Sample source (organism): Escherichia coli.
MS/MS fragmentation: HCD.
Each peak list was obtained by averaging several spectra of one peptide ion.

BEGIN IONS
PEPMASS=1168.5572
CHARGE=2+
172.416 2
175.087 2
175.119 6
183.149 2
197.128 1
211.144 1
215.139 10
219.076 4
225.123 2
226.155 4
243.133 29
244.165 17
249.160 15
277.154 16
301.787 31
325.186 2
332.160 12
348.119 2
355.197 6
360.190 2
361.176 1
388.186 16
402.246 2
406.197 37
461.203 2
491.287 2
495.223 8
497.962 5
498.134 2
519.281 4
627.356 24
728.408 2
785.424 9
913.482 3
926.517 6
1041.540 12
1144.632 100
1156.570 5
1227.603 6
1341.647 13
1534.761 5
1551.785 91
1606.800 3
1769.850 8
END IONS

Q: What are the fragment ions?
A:
- y1 +R, 175.119
- y3 +QV, 402.246
- y5 +PQ, 627.356
- y6 +T, 728.408
- y7 +G, 785.424
- y8 +Q, 913.482
- y9 +Q, 1041.540
- y10 +D, 1156.570
- y11 +A, 1227.603
- y12 +N, 1341.647
- y14 +PI, 1551.785
- b2 +EL, 243.133
- y14-17, 1534.761
- b2-18, 225.123
- a2, 215.139
- internal PI-28, 183.149
- internal PI, 211.144
- internal PIN, 325.186

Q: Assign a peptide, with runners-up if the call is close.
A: ELY[+79.9663]LWPINADQQGTPQQVR, 0.99

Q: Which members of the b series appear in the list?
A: b2.

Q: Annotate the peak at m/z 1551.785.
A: At m/z 1551.785 the ion is y14, which denotes the last 14 residues (PINADQQGTPQQVR), charge 1+.

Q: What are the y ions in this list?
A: y1, y3, y5, y6, y7, y8, y9, y10, y11, y12 and y14.